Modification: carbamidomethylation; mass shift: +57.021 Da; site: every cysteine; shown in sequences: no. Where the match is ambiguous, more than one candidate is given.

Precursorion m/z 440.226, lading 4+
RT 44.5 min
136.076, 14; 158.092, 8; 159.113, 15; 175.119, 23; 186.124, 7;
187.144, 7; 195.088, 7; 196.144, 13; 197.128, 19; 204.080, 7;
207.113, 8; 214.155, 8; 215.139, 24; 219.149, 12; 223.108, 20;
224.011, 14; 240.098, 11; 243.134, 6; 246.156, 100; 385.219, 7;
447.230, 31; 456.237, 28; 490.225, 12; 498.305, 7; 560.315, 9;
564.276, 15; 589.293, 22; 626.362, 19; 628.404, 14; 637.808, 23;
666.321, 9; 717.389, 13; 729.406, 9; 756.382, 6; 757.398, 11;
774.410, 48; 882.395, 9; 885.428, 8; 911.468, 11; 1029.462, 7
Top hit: LEQIFSEHGKVEDAR, confident, 99%
Calculated mass: 1756.8744 Da; Backbone bonds with an ion: 10 of 14; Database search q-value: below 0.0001; Protein match: RRM domain-containing protein (KK1_011575, A0A151TE70); Residues: 213-227; Precursor neutral mass: 1756.875 Da; Residues whose order the peaks leave open: L1-E2, Q3-I4, S6-E7, E12-D13
Fragment ions:
136.076, 14 (?); 158.092, 8 (y1-NH3); 159.113, 15 (?); 175.119, 23 (y1); 186.124, 7 (GK internal);
187.144, 7 (?); 195.088, 7 (HG internal); 196.144, 13 (?); 197.128, 19 (?); 204.080, 7 (?);
207.113, 8 (?); 214.155, 8 (?); 215.139, 24 (a2); 219.149, 12 (?); 223.108, 20 (?);
224.011, 14 (?); 240.098, 11 (?); 243.134, 6 (b2); 246.156, 100 (y2); 385.219, 7 (?);
447.230, 31 (y8-H2O²⁺); 456.237, 28 (y8²⁺); 490.225, 12 (y4); 498.305, 7 (?); 560.315, 9 (?);
564.276, 15 (y10²⁺); 589.293, 22 (y5); 626.362, 19 (?); 628.404, 14 (?); 637.808, 23 (y11²⁺);
666.321, 9 (?); 717.389, 13 (y6); 729.406, 9 (?); 756.382, 6 (?); 757.398, 11 (?);
774.410, 48 (y7); 882.395, 9 (?); 885.428, 8 (?); 911.468, 11 (y8); 1029.462, 7 (?)

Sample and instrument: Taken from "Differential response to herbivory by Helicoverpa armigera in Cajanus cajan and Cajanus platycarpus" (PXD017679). The biological source of the sample is Cajanus cajan. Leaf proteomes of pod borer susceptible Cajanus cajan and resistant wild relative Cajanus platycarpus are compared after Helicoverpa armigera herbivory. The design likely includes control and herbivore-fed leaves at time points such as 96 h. Experimental condition: material: leaf. Peptides were produced with trypsin as the protease. Instrument: Q Exactive HF.